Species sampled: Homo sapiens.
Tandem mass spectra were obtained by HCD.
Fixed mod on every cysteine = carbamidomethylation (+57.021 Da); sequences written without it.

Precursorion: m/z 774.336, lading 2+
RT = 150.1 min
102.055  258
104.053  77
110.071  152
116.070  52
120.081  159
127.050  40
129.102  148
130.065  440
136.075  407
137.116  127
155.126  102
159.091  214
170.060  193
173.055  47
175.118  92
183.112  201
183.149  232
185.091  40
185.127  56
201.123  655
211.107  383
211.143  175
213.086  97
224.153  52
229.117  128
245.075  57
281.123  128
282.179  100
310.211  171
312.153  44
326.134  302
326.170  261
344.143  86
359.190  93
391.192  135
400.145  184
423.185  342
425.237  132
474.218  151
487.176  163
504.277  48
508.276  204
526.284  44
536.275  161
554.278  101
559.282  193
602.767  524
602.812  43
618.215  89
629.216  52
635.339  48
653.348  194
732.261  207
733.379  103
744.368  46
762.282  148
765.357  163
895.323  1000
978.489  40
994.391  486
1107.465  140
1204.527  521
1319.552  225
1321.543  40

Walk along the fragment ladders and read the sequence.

Precursor m/z 774.336, charge 2+, neutral mass 1546.657 Da.

y ions: C-terminus first, starting mass water plus a proton (19.018):
y? 400.145: +381.127 = a gap that this step does not resolve
y? 487.176: +87.031 = S
y? 618.215: +131.039 = M
y? 732.261: +114.046 = N
y? 895.323: +163.062 = Y
y? 994.391: +99.068 = V
y? 1107.465: +113.074 = L/I
y? 1204.527: +97.062 = P
y? 1319.552: +115.025 = D
From the last y ion to the intact peptide (MH+): 228.11 = perhaps D + L/I, or E + V, or M + P (order unknown)

For the b series, read from the N-terminus and start from a proton (1.007):
b2 229.117: +228.110 = perhaps D + L/I, or E + V, or M + P (order unknown)
b3 344.143: +115.026 = D
b5 554.278: +210.135 = perhaps L/I + P (order unknown)
b6 653.348: +99.070 = V

These steps get as far as [228.110]DPLVYNMS[381.127], leaving the gaps open. Read L as L or I.

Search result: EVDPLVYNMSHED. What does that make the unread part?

228.110 Da is EV, whose residues add up to 228.111.
381.127 Da is HED, whose residues add up to 381.128.
Whole peptide: calculated 1546.661 Da, measured 1546.657.

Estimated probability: 99%
Assigned peaks: [(102.055, "a1"), (104.053, "immonium M"), (110.071, "immonium H"), (136.075, "immonium Y"), (183.149, "int(PL-28)"), (185.091, "int(DP-28)"), (201.123, "a2"), (211.107, "b2-18"), (211.143, "int(PL)"), (213.086, "int(DP)"), (229.117, "b2"), (245.075, "y2-18"), (310.211, "int(PLV)"), (312.153, "int(VDP)"), (326.134, "b3-18"), (326.170, "int(DPL)"), (344.143, "b3"), (400.145, "y3"), (423.185, "b4-18"), (425.237, "int(VDPL)"), (487.176, "y4"), (526.284, "a5"), (536.275, "b5-18"), (554.278, "b5"), (602.767, "y10^2"), (618.215, "y5"), (635.339, "b6-18"), (653.348, "b6"), (732.261, "y6"), (895.323, "y7"), (994.391, "y8"), (1107.465, "y9"), (1204.527, "y10"), (1319.552, "y11")]